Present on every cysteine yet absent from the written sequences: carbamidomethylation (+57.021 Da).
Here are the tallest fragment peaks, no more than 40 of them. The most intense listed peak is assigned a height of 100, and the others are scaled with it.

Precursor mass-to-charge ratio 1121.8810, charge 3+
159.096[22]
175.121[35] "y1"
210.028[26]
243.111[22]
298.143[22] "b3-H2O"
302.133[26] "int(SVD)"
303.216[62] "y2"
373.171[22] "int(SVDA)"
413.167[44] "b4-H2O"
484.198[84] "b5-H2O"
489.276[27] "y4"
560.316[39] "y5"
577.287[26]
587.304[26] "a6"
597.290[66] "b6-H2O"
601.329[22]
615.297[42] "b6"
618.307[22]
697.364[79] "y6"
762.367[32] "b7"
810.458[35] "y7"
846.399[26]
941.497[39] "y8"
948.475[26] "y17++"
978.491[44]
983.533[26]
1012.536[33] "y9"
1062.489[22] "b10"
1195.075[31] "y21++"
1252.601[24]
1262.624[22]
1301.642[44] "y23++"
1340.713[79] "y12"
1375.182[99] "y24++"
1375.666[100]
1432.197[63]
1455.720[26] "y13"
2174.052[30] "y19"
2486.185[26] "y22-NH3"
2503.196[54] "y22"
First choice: ESVDALFVNSQYDQLQADTNIAMIHAADKR - 99%
Theoretical neutral mass: 3362.6201 Da
Intensity explained: 72%
Backbone bonds with an ion: 17 of 29
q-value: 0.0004
Measured neutral mass: 3362.621 Da

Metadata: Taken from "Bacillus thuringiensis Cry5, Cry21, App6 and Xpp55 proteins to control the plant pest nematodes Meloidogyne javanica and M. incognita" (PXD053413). Sample from Bacillus thuringiensis. Protease used: trypsin. Acquired on TripleTOF 6600.